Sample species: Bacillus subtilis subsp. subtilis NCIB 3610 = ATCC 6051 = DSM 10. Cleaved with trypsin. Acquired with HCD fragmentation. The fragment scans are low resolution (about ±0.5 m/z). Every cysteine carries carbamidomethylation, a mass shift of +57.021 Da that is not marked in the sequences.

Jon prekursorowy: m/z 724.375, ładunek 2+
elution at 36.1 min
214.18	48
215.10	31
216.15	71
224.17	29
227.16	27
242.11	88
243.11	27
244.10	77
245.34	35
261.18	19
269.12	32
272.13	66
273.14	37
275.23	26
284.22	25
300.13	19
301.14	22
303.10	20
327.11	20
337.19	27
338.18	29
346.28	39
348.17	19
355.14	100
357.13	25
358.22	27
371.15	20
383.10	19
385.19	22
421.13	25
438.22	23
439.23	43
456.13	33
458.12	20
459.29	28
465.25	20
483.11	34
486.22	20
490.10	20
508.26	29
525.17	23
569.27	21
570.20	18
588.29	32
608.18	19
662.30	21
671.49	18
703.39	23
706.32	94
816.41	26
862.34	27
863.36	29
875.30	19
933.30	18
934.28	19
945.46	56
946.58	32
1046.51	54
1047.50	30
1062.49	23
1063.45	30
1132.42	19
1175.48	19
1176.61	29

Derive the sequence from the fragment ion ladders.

The precursor, m/z 724.375 with charge state 2+, has neutral mass 1446.735 Da.

The y series is read from the C-terminus and starts from water plus a proton (19.018):
y2 275.23: +256.21 = perhaps K/Q + K/Q
y3 346.28: +71.05 = A
y4 459.29: +113.01 = L/I
y5 588.29: +129.00 = E
y6 703.39: +115.10 = D
y7 816.41: +113.02 = L/I
y8 945.46: +129.05 = E
y9 1046.51: +101.05 = T
Final y -> MH+: 401.23 = residues not identified by this step

Putting the steps together: (401.23 Da)TELDELA(256.21 Da). This is not a full sequence. Each L may be isoleucine.

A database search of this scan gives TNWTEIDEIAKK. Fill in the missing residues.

401.23 Da is TNW, whose residues add up to 401.170.
256.21 Da is KK, whose residues add up to 256.190.
Its calculated mass is 1446.735 Da, and the precursor gives 1446.735.

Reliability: very strong
Matched peaks: 275.23 [y2], 346.28 [y3], 459.29 [y4], 588.29 [y5], 703.39 [y6], 816.41 [y7], 945.46 [y8], 1046.51 [y9], 216.15 [b2], 385.19 [b3-NH3], 486.22 [b4-NH3], 946.58 [y8 iso1], 1047.50 [y9 iso1]